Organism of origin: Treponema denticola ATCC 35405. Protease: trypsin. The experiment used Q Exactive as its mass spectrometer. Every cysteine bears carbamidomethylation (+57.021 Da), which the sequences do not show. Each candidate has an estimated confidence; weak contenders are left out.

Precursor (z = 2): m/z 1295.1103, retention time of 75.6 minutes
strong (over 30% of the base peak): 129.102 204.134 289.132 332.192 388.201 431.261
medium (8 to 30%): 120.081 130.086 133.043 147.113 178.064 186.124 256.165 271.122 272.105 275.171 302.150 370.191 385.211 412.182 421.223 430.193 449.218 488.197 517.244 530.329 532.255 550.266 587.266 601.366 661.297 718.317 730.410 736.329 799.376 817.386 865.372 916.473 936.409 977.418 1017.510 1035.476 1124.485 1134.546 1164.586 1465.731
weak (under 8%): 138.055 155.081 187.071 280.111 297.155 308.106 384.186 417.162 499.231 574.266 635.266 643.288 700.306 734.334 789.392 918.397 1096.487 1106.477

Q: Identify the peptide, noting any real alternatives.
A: CKVEGSGVCFPGFFTGEEAVVGAGK, probability 99%

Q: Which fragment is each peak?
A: {"120.08": "Imm-F", "129.10": "y1-H2O+", "130.09": "y1-NH3+", "133.04": "a1+", "147.11": "y1+", "155.08": "int(PG)", "186.12": "y2-H2O+", "187.07": "int(EG)", "204.13": "y2+", "256.17": "int(VVG)", "271.12": "b2-H2O+", "272.11": "b2-NH3+", "275.17": "y3+", "280.11": "int(CF-CO)", "289.13": "b2+", "302.15": "int(FPG)", "308.11": "int(CF)", "332.19": "y4+", "370.19": "b3-H2O+", "388.20": "b3+", "417.16": "int(TGEE)", "431.26": "y5+", "449.22": "int(FPGF)", "499.23": "b4-H2O+", "517.24": "b4+", "530.33": "y6+", "550.27": "int(PGFFT)", "574.27": "b5+", "601.37": "y7+", "643.29": "b6-H2O+", "661.30": "b6+", "700.31": "b7-H2O+", "718.32": "b7+", "730.41": "y8+", "789.39": "a8+", "799.38": "b8-H2O+", "817.39": "b8+", "916.47": "y10+", "977.42": "b9+", "1096.49": "a10+", "1106.48": "b10-H2O+", "1124.49": "b10+", "1164.59": "y12+", "1465.73": "y15+"}

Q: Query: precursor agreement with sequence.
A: Calculated m/z 1295.1092 implies an error of +0.8 ppm.